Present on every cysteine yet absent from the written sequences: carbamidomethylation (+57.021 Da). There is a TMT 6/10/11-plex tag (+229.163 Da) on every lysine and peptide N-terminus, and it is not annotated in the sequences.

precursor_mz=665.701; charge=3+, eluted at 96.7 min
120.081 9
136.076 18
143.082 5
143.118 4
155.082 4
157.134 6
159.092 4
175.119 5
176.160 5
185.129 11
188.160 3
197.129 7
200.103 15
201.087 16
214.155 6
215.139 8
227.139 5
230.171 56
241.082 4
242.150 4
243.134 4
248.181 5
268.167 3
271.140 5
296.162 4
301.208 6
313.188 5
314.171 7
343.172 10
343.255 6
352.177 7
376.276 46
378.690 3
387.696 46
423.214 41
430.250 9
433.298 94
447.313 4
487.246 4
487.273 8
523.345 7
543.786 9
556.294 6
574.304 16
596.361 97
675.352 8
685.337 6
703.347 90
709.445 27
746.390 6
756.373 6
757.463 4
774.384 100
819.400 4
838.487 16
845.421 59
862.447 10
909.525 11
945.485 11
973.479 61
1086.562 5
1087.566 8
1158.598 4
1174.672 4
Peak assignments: Imm-Y 136.076, int(AA) 143.082, int(LA-CO) 157.134, int(LA) 185.129, int(AQ) 200.103, int(EA) 201.087, int(QL-CO) 214.155, int(EI-CO) 215.139, tag ion 230.171, int(QL) 242.150, int(EI) 243.134, int(AAQ) 271.140, int(LAE-H2O) 296.162, b1 301.208, int(AQL) 313.188, int(LAE) 314.171, y1 376.276, b2 430.250, y2 433.298, b3 487.273, b4-H2O 556.294, b4 574.304, y3 596.361, a5 675.352, b5-H2O 685.337, b5 703.347, y4 709.445, a6 746.390, b6-H2O 756.373, b6 774.384, y5 838.487, b7 845.421, y6 909.525, a8 945.485, b8 973.479, b9 1086.562
First choice: AEGSEAAQLAEIYGK
Certainty: high, 99%
Close rivals: n/a
PTMs: only the fixed ones
Chemical formula: C82[13C]8H145N19[15N]2O29
Monoisotopic mass: 1994.0726 Da
Share of listed intensity explained: 79%
Protein match: ATP-binding cassette sub-family F member 3 (Abcf3, Q8K268)
Organism: Mus musculus
Measured neutral mass: 1994.081 Da

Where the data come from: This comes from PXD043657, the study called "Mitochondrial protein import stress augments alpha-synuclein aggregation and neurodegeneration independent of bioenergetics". The sample was taken from Mus musculus. Triton X-100 insoluble spinal cord fraction, EasyPep trypsin/Lys-C digestion, TMT labelling, pooled, high-pH reversed-phase fractionation into 8 fractions, 135 min nanoLC gradient, Orbitrap Fusion Lumos, MS2 at 50k resolution. Sample details: material: spinal cord, Triton X-100 insoluble fraction; extract: 0.5% Triton X-100 insoluble fraction. Peptides were produced with trypsin as the protease. Instrument used: Orbitrap Fusion Lumos.